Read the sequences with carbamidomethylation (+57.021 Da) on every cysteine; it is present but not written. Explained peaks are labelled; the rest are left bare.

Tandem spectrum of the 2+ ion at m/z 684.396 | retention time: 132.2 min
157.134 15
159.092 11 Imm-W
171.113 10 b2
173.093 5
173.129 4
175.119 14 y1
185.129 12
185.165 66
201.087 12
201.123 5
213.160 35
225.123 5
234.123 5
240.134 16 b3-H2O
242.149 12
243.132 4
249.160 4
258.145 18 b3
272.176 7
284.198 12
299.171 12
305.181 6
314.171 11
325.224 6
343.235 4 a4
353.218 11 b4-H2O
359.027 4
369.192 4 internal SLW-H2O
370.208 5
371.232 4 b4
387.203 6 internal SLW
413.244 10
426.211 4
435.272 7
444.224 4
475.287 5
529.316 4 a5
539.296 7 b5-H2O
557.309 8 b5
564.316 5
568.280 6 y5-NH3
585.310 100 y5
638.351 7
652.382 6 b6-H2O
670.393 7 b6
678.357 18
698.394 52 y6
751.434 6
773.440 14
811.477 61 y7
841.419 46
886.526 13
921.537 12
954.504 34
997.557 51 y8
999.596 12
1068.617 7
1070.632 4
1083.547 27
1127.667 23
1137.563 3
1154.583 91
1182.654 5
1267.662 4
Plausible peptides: {"GLSLWLLPANQR": "confident"}
Mods: none
Chemical formula: C63H102N18O16
Explained intensity: 40%
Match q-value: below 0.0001
Taxon: Aquifex aeolicus
Neutral mass: 1366.777 Da
Order not shown by the fragments: G1-L2, P8-Q11
Further peaks fit a co-eluting peptide: VIAELYNEFIR [z=2] - 213.160 [b2]; 284.198 [b3]; 435.272 [y3]; 564.316 [y4]; 678.357 [y5]; 841.419 [y6]; 954.504 [y7]; 1083.547 [y8]; 1154.583 [y9]; 1267.662 [y10]

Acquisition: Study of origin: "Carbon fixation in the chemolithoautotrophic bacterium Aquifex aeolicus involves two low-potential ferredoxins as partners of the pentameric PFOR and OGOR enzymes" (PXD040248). Material from Aquifex aeolicus was analysed. Recorded for this sample: strain: VF5; material: cells; medium: SME mineral medium with thiosulfate under H2/CO2; time: late exponential phase; extract: total protein extract (5% SDS), S-Trap digestion. The protease here was trypsin. Instrument: Q Exactive (fragmentation by HCD).